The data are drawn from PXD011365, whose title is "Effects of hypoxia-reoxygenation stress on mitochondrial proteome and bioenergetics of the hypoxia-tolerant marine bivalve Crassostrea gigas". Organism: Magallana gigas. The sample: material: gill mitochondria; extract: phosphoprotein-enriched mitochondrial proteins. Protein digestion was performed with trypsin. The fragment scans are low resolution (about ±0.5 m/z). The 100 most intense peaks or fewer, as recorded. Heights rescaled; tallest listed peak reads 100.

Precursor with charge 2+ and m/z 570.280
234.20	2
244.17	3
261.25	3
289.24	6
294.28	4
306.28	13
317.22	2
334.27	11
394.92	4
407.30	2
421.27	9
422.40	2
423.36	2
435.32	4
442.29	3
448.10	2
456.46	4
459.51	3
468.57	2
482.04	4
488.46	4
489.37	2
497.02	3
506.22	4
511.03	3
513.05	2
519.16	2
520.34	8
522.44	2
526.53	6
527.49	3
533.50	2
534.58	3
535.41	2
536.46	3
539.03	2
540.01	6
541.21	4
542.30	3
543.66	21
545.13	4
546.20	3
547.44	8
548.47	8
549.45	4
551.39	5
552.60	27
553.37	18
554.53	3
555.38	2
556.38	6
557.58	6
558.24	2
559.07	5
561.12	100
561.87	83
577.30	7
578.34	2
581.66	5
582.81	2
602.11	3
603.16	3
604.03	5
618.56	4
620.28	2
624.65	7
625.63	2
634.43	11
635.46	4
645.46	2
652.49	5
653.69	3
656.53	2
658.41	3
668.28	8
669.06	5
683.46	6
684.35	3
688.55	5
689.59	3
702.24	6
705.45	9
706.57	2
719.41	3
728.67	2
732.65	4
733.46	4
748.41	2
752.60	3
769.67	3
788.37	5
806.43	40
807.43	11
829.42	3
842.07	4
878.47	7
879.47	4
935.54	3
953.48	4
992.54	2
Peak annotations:
m/z 294.28: y2
m/z 306.28: a2
m/z 334.27: b2
m/z 407.30: a3
m/z 435.32: b3
m/z 520.34: y4
m/z 561.12: precursor-H2O 2+
m/z 620.28: b5
m/z 705.45: y6
m/z 706.57: y6 isotope
m/z 806.43: y7
m/z 807.43: y7 isotope
m/z 829.42: b7-NH3
m/z 935.54: y8-H2O
m/z 953.48: y8
Likeliest peptide: WFTQGPEFK
Confidence: 99%
Modified residues: none
Backbone bonds with an ion: 5 of 8